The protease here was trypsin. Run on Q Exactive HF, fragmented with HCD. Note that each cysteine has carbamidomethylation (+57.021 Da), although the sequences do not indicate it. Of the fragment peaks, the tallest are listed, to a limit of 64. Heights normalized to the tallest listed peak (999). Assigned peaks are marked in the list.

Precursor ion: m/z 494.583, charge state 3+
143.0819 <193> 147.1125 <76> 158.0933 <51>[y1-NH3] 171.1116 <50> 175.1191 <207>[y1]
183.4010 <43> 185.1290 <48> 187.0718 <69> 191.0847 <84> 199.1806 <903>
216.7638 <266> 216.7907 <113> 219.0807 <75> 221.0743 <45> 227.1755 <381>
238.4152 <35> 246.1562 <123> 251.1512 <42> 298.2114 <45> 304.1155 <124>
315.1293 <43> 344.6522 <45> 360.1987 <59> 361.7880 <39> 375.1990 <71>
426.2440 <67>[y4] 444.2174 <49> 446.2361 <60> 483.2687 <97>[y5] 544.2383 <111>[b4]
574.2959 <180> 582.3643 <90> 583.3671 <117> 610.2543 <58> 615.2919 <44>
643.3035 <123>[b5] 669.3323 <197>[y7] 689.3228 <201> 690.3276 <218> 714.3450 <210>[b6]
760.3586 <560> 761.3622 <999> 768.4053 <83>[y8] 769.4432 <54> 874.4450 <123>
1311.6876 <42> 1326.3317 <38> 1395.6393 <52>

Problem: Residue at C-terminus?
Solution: Arginine, symbol R.

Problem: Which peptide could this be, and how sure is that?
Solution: REEEVAVGEGPGPR [confident]
Looks chimeric with: LLADQAEAR/2 at m/z 493.77, with 227.18 b2, 246.16 y2, 298.21 b3, 375.20 y3, 446.24 y4, 574.30 y5, 689.32 y6, 760.36 y7